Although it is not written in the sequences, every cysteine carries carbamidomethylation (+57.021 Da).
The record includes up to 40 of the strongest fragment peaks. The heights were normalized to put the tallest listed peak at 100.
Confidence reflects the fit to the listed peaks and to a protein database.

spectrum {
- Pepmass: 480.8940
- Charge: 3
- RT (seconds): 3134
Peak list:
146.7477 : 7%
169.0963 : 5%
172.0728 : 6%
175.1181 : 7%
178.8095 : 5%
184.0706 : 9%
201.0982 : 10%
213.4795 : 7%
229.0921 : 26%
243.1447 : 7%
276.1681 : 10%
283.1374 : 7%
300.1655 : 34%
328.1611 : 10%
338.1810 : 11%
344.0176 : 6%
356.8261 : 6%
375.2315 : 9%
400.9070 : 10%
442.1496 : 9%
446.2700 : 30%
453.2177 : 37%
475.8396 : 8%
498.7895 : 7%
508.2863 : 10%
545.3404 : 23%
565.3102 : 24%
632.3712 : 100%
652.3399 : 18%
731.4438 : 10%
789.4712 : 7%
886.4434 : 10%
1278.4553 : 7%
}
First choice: CSGHLSFSGGLYR (0.99)
Mods: only the fixed ones | Elemental formula: C62H93N19O19S | Calculated monoisotopic mass: 1439.6616 Da | Mass error: -1.0 ppm | Intensity explained: 18% | Precursor neutral mass: 1439.660 Da | Specificity: one end was not made by the enzyme | Order not fixed by the main ion series: C1-H4, S6-F7, G10-L11
Identified fragments:
175.1181: y1
338.1810: y2
442.1496: b4
508.2863: y4
565.3102: y5
652.3399: y6
886.4434: y8

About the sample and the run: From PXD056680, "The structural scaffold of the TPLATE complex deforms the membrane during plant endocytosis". This one is from Arabidopsis thaliana. Cleavage enzyme: trypsin.